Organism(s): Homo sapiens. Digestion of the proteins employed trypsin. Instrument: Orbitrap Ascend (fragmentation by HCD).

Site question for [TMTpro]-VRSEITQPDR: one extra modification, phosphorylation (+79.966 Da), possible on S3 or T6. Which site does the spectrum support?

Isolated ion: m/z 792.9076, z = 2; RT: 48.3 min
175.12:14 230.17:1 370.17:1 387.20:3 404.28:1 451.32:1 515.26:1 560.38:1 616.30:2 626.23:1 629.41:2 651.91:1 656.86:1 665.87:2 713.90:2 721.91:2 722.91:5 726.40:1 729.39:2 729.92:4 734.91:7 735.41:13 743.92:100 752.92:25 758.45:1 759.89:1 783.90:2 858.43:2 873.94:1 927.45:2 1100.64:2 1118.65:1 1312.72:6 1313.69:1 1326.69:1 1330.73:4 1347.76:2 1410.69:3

The observation of y5 at 616.30, y6 at 729.39 and y7 at 858.43 is consistent with S3 and inconsistent with T6. Site: S3. Peptide: [TMTpro]-VRS[Phospho]EITQPDR.

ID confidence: confident, 99%
Ions assigned:
743.92  prec-H3PO4^2
175.12  y1
1312.72  b9-H3PO4
387.20  y3
1410.69  b9
927.45  y8-H3PO4
858.43  y7
783.90  prec-H2O^2
616.30  y5
729.39  y6
1100.64  b7-H3PO4
629.41  b3-H3PO4
370.17  y3-NH3
560.38  b2
758.45  b4-H3PO4
404.28  b1
515.26  y4
656.86  b9-H3PO4^2